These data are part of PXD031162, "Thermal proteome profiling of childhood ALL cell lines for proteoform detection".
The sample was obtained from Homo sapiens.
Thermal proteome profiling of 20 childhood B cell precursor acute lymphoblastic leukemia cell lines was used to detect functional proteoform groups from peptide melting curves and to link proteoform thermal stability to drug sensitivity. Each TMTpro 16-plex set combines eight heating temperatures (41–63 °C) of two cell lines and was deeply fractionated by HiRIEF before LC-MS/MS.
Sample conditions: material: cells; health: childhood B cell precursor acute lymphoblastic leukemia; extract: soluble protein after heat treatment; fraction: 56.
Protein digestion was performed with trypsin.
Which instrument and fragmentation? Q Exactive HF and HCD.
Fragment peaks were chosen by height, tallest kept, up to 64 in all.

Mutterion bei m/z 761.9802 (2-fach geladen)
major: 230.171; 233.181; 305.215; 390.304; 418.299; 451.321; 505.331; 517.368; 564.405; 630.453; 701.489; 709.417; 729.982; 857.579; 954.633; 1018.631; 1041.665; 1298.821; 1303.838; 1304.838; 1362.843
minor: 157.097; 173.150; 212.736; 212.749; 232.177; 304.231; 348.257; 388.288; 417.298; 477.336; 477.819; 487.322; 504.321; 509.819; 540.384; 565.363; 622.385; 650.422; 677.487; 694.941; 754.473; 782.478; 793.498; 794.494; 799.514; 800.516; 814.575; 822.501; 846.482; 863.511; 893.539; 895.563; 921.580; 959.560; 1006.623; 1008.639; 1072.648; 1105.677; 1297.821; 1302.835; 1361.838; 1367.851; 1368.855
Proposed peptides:
1) (+304.21)-LSPPM(+15.99)LLK(+304.21) (0.99)
PTMs: a TMTpro tag on the N-terminus, oxidation on M5 and a TMTpro tag on K8; Elemental formula: C58[13C]14H125N11[15N]4O17S; Calculated monoisotopic mass: 1521.9450 Da; Intensity explained: 58%; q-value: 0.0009; Protein: Retinoblastoma-associated protein (RB1, P06400); Residues: 229-236
Peak identities:
| m/z | ion |
|---|---|
| 305.215 | whole tag |
| 390.304 | a1+ |
| 418.299 | b1+ |
| 451.321 | y1+ |
| 477.336 | a2+ |
| 477.819 | y6-CH4SO++ |
| 487.322 | b2-H2O+ |
| 505.331 | b2+ |
| 509.819 | y6++ |
| 564.405 | y2+ |
| 677.487 | y3+ |
| 729.982 | precursor-CH4SO++ |
| 782.478 | b5-CH4SO+ |
| 846.482 | b5+ |
| 857.579 | y5-CH4SO+ |
| 895.563 | b6-CH4SO+ |
| 921.580 | y5+ |
| 954.633 | y6-CH4SO+ |
| 959.560 | b6+ |
| 1008.639 | b7-CH4SO+ |
| 1018.631 | y6+ |
| 1041.665 | y7-CH4SO+ |
| 1072.648 | b7+ |